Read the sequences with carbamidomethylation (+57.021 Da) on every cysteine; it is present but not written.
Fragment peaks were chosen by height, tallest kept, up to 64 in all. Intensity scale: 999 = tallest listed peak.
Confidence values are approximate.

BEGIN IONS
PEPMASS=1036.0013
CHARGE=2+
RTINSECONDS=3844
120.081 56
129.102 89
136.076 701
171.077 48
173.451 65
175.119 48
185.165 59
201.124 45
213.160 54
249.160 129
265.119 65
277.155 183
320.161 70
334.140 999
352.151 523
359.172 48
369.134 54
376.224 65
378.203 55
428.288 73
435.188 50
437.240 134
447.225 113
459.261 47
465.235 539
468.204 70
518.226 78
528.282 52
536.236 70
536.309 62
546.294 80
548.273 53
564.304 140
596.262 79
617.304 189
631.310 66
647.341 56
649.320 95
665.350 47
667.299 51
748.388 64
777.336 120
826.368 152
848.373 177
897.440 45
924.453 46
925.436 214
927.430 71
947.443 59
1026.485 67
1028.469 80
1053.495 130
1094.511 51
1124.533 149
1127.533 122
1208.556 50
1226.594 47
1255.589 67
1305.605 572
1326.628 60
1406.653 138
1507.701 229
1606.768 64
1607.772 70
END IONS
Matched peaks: b3-H2O 334.140, imm. Y 136.076, y11 1305.605, b4 465.235, b3 352.151, y13 1507.701, y5 617.304, YL internal 277.155, y7 848.373, b5 564.304, y12 1406.653, a4 437.240, YL-CO internal 249.160, y6 777.336, b4-H2O 447.225, b5-H2O 546.294, y10-NH3++ 596.262, VACH internal 468.204, y14 iso1 1607.772, TY internal 265.119, YLV internal 376.224, b7-H2O 748.388, y14 1606.768, a5 536.309, LV-CO internal 185.165, y8 947.443, imm. F 120.081, b6-H2O 647.341, TYL internal 378.203, LV internal 213.160, ACH internal 369.134, y9 1094.511, y10 1208.556, b2-H2O 171.077, PNF internal 359.172, b6 665.350, VT internal 201.124
Assignment: STYLVTTPNFVACHVQAY 99%
Molecular formula: C94H139N23O28S
Precursor error: -0.0 ppm
Matched intensity: 74%
Bond coverage: 11 of 17
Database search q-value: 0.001
Termini: one end was not made by the enzyme
Order taken from the database: S1-Y3, H14-Y18

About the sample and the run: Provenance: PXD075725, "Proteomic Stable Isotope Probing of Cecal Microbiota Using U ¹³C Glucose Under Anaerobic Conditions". Proteomic stable isotope probing was used to identify active members of mouse cecal microbiota that assimilate carbon from glucose. Cecal microbiota were incubated anaerobically in deoxygenated M9 medium with 100% U-13C glucose, and proteins were analysed by metaproteomics to measure 13C incorporation. Experimental condition: organism: mouse cecal microbiota; treatment: 100% U-13C glucose labelling; medium: deoxygenated M9 medium with 0.3 g/L sodium thioglycolate; setting: anaerobic incubation. Proteins were digested with trypsin. MS2 spectra: HCD, acquired on Orbitrap Fusion Lumos.